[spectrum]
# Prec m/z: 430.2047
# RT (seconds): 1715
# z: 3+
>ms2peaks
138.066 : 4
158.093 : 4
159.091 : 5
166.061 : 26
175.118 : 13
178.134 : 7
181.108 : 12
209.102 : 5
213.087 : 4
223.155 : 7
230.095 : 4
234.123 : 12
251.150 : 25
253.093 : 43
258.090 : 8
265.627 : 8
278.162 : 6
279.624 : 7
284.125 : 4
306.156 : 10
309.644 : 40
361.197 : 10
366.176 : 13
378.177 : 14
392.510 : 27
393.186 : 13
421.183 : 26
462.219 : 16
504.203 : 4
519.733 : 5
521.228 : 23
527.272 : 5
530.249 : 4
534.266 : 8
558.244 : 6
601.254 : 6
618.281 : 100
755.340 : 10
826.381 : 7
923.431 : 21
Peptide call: IHDPAHPC[Carbamidomethyl]WR (0.99)
PTMs: carbamidomethylation on C8 | Formula: C57H81N19O14S | Calculated monoisotopic mass: 1287.5931 Da | Explained intensity: 83% | Bond coverage: 9 of 9 | Protein: Citrate lyase beta subunit (CitE) (Rmet_2490, Q1LKF9) | Residues: 84-93 | Protein's organism: Cupriavidus metallidurans
Assignments: 158.093 [y1-NH3] | 159.091 [imm W] | 175.118 [y1] | 181.108 [internal-AH-CO] | 209.102 [internal-AH] | 213.087 [internal-DP] | 223.155 [a2] | 230.095 [internal-PC[Carbamidomethyl]-CO] | 251.150 [b2] | 253.093 [internal-HD] | 258.090 [internal-PC[Carbamidomethyl]] | 284.125 [internal-DPA] | 306.156 [internal-PAH] | 309.644 [y4++] | 361.197 [y2] | 366.176 [b3] | 378.177 [y5++] | 392.510 [y9+++] | 421.183 [internal-HDPA] | 462.219 [y7++] | 504.203 [y3-NH3] | 519.733 [y8++] | 521.228 [y3] | 534.266 [b5] | 601.254 [y4-NH3] | 618.281 [y4] | 755.340 [y5] | 826.381 [y6] | 923.431 [y7]

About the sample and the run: Source species: Cupriavidus metallidurans CH34. Cupriavidus metallidurans CH34 and its plasmid-free derivative AE104 were challenged with a toxic metal mix or starved of metals with EDTA and compared with untreated controls. Label-free bottom-up proteomics measured the proteome changes after 3 hours (1.5 cell duplications), in soluble and membrane fractions. Sample details: medium: Tris-buffered mineral salt medium with sodium gluconate. Proteins were proteolysed with trypsin. Fragmentation was carried out by HCD, with Orbitrap Exploris 480 as the instrument.